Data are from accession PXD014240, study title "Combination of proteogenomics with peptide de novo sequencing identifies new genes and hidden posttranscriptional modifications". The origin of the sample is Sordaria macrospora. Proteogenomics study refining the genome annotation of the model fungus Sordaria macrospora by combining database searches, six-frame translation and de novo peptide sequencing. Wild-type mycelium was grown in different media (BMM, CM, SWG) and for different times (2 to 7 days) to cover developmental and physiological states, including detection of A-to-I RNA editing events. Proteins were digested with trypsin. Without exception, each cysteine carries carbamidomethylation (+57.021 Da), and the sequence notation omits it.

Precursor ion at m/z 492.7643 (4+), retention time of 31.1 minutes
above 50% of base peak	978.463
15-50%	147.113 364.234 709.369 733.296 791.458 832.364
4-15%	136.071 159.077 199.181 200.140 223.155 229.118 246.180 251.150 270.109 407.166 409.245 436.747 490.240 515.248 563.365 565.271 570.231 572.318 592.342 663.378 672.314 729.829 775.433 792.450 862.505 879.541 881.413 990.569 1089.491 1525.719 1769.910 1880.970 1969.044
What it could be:
1) AKLLHLDAQPGDHYYVK 99%
Modifications: none
Elemental formula: C91H138N24O25
Monoisotopic mass: 1967.0265 Da
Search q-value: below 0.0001
Organism: Sordaria macrospora
Explained peaks: 978.46 is y8, 364.23 is internal-LLH, 709.37 is y5, 147.11 is y1, 733.30 is internal-PGDHYY, 251.15 is internal-LH, 563.37 is b5, 990.57 is b9, 1089.49 is y9-17, 570.23 is internal-PGDHY, 200.14 is b2, 270.11 is internal-PGD, 246.18 is y2, 881.41 is y7, 572.32 is y4, 1525.72 is y13-17, 862.51 is b8, 409.25 is y3, 229.12 is internal-LD, 407.17 is internal-PGDH, 223.16 is internal-LH-28